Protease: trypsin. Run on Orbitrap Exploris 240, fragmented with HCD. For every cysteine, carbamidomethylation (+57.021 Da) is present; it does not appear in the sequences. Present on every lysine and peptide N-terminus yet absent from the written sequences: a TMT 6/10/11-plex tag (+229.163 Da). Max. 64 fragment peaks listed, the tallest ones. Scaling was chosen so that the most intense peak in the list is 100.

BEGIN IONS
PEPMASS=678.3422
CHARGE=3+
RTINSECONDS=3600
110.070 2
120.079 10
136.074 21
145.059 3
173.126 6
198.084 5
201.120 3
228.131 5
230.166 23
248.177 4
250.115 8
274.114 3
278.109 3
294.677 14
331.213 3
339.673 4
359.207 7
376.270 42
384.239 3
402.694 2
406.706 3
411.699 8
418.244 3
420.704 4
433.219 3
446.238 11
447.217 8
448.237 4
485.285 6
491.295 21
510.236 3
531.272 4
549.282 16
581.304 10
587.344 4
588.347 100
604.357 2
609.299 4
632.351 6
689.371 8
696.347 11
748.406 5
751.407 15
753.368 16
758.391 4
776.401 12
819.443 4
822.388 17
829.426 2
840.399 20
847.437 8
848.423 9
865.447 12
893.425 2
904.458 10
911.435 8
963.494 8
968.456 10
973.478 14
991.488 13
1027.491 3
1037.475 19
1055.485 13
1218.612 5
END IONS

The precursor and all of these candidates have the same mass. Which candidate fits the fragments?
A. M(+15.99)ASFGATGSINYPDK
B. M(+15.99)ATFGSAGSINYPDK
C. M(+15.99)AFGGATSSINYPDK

B (M(+15.99)ATFGSAGSINYPDK). Matched b and y ions: 10 for A, 14 for B and 9 for C.

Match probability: 0.99
Peak identities: F immonium at 120.079, Y immonium at 136.074, int GS at 145.059, int SI-CO at 173.126, int SI at 201.120, int IN at 228.131, whole tag at 230.166, int NY-CO at 250.115, int NY at 278.109, y3 2+ at 294.677, y1 at 376.270, b2-CH4SO at 384.239, b2 at 448.237, b3-CH4SO at 485.285, y2 at 491.295, b3-H2O at 531.272, b3 at 549.282, y3 at 588.347, b4-CH4SO at 632.351, b5-CH4SO at 689.371, b4 at 696.347, y4 at 751.407, b5 at 753.368, b6-CH4SO at 776.401, b6-H2O at 822.388, b6 at 840.399, y5-H2O at 847.437, y5-NH3 at 848.423, y5 at 865.447, b7-H2O at 893.425, b8-CH4SO at 904.458, b7 at 911.435, b8 at 968.456, b9-CH4SO at 991.488, a9 at 1027.491, b9-H2O at 1037.475, b9 at 1055.485, b11-CH4SO at 1218.612